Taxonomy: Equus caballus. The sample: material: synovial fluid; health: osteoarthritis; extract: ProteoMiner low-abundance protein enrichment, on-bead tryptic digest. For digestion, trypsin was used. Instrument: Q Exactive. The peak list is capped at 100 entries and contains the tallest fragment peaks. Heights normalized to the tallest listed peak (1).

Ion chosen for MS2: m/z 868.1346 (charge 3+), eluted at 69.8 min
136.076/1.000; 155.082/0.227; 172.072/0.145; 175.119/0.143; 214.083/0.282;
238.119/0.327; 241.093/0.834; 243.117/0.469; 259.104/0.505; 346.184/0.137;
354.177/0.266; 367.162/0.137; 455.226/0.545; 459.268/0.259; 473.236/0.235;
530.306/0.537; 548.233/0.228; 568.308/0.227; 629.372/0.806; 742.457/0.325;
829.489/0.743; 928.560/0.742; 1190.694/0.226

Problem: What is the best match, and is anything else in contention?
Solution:
* [Carbamidomethyl]-NSITLTNLNPGTEYVVSIVALNGR (0.90)

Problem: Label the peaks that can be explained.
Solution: 175.119 y1, 346.184 y3, 459.268 y4, 530.306 y5, 629.372 y6, 742.457 y7, 829.489 y8, 928.560 y9, 1190.694 y11, 172.072 b1, 259.104 b2, 473.236 b4, 241.093 b2-18, 354.177 b3-18, 455.226 b4-18, 568.308 b5-18, 155.082 PG internal, 548.233 PGTEY internal, 136.076 imm(Y)

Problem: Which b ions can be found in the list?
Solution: b1, b2 and b4.

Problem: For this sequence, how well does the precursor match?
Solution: Error +2.2 ppm vs. calculated m/z 868.1327.